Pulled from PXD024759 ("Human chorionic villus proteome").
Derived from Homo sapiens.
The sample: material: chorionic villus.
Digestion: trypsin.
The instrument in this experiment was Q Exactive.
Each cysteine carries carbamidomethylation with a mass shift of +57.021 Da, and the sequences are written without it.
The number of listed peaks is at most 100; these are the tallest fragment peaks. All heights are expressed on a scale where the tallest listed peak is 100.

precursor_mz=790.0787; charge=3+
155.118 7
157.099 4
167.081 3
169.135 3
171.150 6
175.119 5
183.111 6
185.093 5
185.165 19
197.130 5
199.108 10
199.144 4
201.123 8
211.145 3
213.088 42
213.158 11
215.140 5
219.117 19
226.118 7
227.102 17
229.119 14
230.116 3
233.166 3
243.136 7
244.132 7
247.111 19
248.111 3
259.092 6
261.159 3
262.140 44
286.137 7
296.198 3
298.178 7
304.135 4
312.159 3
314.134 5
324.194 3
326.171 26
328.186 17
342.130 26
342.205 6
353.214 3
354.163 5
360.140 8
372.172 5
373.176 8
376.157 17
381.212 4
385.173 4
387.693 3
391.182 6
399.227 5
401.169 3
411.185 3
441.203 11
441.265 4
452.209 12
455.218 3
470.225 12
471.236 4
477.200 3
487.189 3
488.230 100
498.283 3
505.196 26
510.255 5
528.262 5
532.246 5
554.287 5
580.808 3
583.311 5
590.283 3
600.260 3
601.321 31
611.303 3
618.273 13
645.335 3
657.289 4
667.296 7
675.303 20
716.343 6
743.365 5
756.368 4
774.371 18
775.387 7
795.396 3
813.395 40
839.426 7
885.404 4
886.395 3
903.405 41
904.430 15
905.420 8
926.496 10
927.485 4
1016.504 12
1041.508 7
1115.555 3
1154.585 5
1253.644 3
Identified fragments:
m/z 262.140: y_2
m/z 391.182: y_3
m/z 488.230: y_4
m/z 601.321: y_5
m/z 716.343: y_6
m/z 813.395: y_7
m/z 926.496: y_8
m/z 1041.508: y_9
m/z 1154.585: y_10
m/z 1253.644: y_11
m/z 247.111: b_2
m/z 376.157: b_3
m/z 505.196: b_4
m/z 618.273: b_5
m/z 675.303: b_6
m/z 774.371: b_7
m/z 903.405: b_8
m/z 1016.504: b_9
m/z 1115.555: b_10
m/z 244.132: y_2-H2O
m/z 373.176: y_3-H2O
m/z 470.225: y_4-H2O
m/z 583.311: y_5-H2O
m/z 795.396: y_7-H2O
m/z 183.111: b_2-CH4SO
m/z 487.189: b_4-H2O
m/z 600.260: b_5-H2O
m/z 611.303: b_6-CH4SO
m/z 657.289: b_6-H2O
m/z 756.368: b_7-H2O
m/z 885.404: b_8-H2O
m/z 219.117: a_2
m/z 477.200: a_4
m/z 590.283: a_5
m/z 157.099: internal GV
m/z 171.150: internal VV-CO
m/z 185.093: internal PD-CO
m/z 185.165: internal LV-CO
m/z 199.108: internal PE-CO
m/z 199.144: internal VV
m/z 201.123: internal VE-CO
m/z 211.145: internal LP
m/z 213.088: internal PD
m/z 213.158: internal LV
m/z 215.140: internal EI-CO
m/z 227.102: internal PE
m/z 229.119: internal VE
m/z 243.136: internal EI
m/z 259.092: internal EE
m/z 286.137: internal GVE
m/z 326.171: internal DLP
m/z 328.186: internal VLD
m/z 342.130: internal PED
m/z 667.296: internal PDLPED
Matches:
1. M(+15.99)VEEIGVELVVLDLPDLPEDK, 99%
PTMs: oxidation on M1
Elemental formula: C105H174N22O37S
Calculated monoisotopic mass: 2367.2131 Da
Precursor error: +0.5 ppm
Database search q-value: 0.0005
From protein: Hypoxia up-regulated protein 1 (HYOU1, Q9Y4L1)
Protein's organism: Homo sapiens
Precursor neutral mass: 2367.214 Da